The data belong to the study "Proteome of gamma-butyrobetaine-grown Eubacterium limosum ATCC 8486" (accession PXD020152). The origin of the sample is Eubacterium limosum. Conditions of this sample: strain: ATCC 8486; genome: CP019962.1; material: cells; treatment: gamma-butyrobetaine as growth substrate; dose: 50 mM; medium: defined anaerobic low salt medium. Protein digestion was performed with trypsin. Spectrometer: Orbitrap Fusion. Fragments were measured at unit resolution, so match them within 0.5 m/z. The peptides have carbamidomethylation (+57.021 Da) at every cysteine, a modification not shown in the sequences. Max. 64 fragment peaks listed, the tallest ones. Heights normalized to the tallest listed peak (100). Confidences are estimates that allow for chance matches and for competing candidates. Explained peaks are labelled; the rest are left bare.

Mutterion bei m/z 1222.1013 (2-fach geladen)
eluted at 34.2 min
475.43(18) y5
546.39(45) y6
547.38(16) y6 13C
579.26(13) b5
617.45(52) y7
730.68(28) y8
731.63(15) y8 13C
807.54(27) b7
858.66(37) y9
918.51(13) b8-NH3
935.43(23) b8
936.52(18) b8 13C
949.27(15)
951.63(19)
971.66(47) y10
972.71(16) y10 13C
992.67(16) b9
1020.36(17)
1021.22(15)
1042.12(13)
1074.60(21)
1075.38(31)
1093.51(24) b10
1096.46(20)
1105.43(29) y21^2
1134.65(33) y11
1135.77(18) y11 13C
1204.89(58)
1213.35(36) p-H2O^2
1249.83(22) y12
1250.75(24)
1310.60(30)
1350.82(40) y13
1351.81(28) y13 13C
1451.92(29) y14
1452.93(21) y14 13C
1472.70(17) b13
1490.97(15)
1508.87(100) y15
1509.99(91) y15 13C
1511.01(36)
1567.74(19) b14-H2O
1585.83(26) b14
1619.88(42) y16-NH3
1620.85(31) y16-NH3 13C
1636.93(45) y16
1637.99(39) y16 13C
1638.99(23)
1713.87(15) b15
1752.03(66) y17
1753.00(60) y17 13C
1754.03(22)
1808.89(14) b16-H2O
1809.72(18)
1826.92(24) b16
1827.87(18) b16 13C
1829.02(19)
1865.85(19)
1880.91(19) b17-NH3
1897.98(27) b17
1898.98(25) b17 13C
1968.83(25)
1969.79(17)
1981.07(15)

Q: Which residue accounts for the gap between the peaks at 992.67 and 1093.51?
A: The peaks are 100.84 apart, matching threonine (T) with residue mass 101.05.

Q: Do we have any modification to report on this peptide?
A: No modifications to list.

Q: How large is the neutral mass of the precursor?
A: Take the m/z, subtract 1.00728, multiply what remains by 2, and you get 2442.188 Da.

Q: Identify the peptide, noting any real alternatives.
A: YAQTDLDQGTTDYLQLAAASGIK
Est. probability: 99%

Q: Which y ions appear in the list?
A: y5, y6, y7, y8, y9, y10, y11, y12, y13, y14, y15, y16, y17 and y21.

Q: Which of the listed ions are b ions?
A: b5, b7, b8, b9, b10, b13, b14, b15, b16 and b17.

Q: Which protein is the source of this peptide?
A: Acetolactate synthase (B2M23_20170, A0AAC9W527), residues 481 to 503; it is shared, with other genes numbering 1.